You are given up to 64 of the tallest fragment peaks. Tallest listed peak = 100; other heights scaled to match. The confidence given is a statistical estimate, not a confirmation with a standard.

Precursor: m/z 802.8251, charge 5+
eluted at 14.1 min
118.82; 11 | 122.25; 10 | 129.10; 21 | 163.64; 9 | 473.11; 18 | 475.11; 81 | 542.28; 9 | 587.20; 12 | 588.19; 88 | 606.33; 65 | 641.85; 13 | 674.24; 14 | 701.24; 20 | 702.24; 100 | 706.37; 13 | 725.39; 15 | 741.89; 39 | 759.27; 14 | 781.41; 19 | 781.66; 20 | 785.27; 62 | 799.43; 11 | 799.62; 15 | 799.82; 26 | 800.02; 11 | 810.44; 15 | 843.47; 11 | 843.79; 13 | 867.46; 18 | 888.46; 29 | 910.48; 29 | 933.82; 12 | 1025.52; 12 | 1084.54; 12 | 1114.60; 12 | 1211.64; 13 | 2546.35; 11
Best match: VVFERQEPPAKPVEPEKPDAANVAEAPPSDESKPARK
Confidence: probable
Modifications: none
Error: +8.6 ppm
Explained intensity: 38%
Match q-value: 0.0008
Explained peaks:
118.82; 11 = ? | 122.25; 10 = ? | 129.10; 21 = y1-H2O+ | 163.64; 9 = ? | 473.11; 18 = ? | 475.11; 81 = ? | 542.28; 9 = ? | 587.20; 12 = ? | 588.19; 88 = ? | 606.33; 65 = y11++ | 641.85; 13 = y12++ | 674.24; 14 = ? | 701.24; 20 = ? | 702.24; 100 = ? | 706.37; 13 = y13++ | 725.39; 15 = ? | 741.89; 39 = y14++ | 759.27; 14 = ? | 781.41; 19 = ? | 781.66; 20 = ? | 785.27; 62 = ? | 799.43; 11 = prec-NH3^5 | 799.62; 15 = prec-NH3^5 M+1 | 799.82; 26 = prec-NH3^5 M+2 | 800.02; 11 = prec-NH3^5 M+3 | 810.44; 15 = b22+++ | 843.47; 11 = b15-H2O++ | 843.79; 13 = ? | 867.46; 18 = ? | 888.46; 29 = b7+ | 910.48; 29 = y26+++ | 933.82; 12 = b26+++ | 1025.52; 12 = y20++ | 1084.54; 12 = ? | 1114.60; 12 = y10+ | 1211.64; 13 = y11+ | 2546.35; 11 = ?

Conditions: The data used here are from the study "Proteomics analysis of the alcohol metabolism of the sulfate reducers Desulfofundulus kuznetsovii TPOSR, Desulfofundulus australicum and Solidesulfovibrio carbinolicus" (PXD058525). Digested with trypsin. Instrument: Orbitrap Exploris 480 (fragmentation by HCD).